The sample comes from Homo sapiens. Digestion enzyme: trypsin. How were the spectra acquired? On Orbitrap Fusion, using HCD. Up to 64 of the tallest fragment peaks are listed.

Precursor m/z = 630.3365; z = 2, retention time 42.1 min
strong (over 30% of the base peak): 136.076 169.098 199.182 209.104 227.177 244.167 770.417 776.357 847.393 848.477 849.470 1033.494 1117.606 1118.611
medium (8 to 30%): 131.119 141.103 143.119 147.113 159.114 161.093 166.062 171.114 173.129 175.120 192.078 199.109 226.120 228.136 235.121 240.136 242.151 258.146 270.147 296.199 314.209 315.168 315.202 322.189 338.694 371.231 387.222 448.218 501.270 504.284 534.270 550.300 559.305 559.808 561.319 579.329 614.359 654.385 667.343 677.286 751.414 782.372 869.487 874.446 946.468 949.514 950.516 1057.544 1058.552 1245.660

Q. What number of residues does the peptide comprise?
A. 12 amino acid residues.

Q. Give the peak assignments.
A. y1 +R 175.12, y4 +EGS 448.22, y6 +ND 677.29, y7 +V 776.36, y8 +A 847.39, y9 +V 946.47, y10 +S 1033.49, b2 +IL 227.18, b3 +S 314.21, b3-H2O 296.20, a2 199.18, internal SVA-H2O 240.14, internal SVA 258.15, internal LSVA 371.23

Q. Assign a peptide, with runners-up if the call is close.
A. {"ILSVAVNDEGSR": "99%"}

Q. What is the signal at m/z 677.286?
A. The signal at m/z 677.286 corresponds to y6, namely the last 6 residues (NDEGSR), charge 1+.

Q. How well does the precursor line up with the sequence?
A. Calculated m/z: 630.3331; error: +5.3 ppm.

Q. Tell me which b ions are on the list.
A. b2 and b3.